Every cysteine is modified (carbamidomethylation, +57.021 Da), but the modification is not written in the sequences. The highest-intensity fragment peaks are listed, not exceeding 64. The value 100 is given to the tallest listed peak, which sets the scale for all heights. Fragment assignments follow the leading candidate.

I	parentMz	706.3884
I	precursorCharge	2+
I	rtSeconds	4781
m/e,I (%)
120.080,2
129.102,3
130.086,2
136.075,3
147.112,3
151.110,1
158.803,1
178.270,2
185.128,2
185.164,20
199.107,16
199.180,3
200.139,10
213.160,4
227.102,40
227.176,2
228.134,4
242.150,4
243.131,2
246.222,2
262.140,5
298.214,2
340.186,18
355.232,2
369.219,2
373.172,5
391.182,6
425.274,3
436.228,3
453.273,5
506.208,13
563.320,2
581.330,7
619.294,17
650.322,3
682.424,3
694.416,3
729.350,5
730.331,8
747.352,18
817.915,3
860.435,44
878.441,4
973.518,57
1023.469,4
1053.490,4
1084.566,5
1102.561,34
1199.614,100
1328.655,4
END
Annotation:
147.112,y1
262.140,y2
391.182,y3
506.208,y4
619.294,y5
747.352,y6
860.435,y7
973.518,y8
1102.561,y9
1199.614,y10
213.160,b2
129.102,y1-H2O
130.086,y1-NH3
373.172,y3-H2O
730.331,y6-NH3
185.164,a2
199.107,internal PE-CO
199.180,internal IL-CO
227.102,internal PE
227.176,internal IL
242.150,internal LQ
243.131,internal EI
340.186,internal PEI
355.232,internal ILQ
453.273,internal PEIL
581.330,internal PEILQ
694.416,internal PEILQI
Top hit: LVPEILQIDEDK (99%)
Formula: C63H106N14O22
Mass error: +1.2 ppm
Explained intensity: 86%
Bond coverage: 10 of 11
Protein match: Oligopeptidase F (SAV1000, A0A0H3JQU5)
Taxon: Staphylococcus aureus
Neutral mass: 1410.762 Da
Residues the ladder does not order: L1-V2

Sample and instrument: The origin of the sample is Staphylococcus aureus. Cleavage enzyme: trypsin. These spectra were measured on Orbitrap Fusion Lumos.